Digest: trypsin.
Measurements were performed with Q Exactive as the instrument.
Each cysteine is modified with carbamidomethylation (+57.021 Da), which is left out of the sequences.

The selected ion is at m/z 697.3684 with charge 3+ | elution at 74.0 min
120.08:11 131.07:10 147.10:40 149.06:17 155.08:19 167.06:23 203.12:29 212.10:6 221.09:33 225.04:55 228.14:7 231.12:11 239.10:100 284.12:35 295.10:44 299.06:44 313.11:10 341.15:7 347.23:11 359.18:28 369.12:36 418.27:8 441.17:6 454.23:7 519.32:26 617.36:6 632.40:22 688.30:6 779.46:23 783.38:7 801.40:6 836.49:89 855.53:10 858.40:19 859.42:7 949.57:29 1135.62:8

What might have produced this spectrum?
1. MVQVDDLGPGELGFITASIK 99%

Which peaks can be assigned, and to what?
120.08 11 imm. F
131.07 10 ?
147.10 40 ?
149.06 17 ?
155.08 19 ?
167.06 23 ?
203.12 29 a2
212.10 6 int GPG
221.09 33 ?
225.04 55 ?
228.14 7 ?
231.12 11 b2
239.10 100 ?
284.12 35 int PGE
295.10 44 ?
299.06 44 ?
313.11 10 ?
341.15 7 int GPGE
347.23 11 y3
359.18 28 b3
369.12 36 ?
418.27 8 y4
441.17 6 ?
454.23 7 int PGELG
519.32 26 y5
617.36 6 ?
632.40 22 y6
688.30 6 b6
779.46 23 y7
783.38 7 b7-H2O
801.40 6 ?
836.49 89 y8
855.53 10 ?
858.40 19 b8
859.42 7 ?
949.57 29 y9
1135.62 8 y11

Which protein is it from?
Elongation factor 4 (lepA, Q576S5), residues 249 to 268.

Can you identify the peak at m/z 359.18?
That's b3 at m/z 359.18, in other words the first 3 residues (MVQ), charge 1+.

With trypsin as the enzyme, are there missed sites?
The peptide contains none.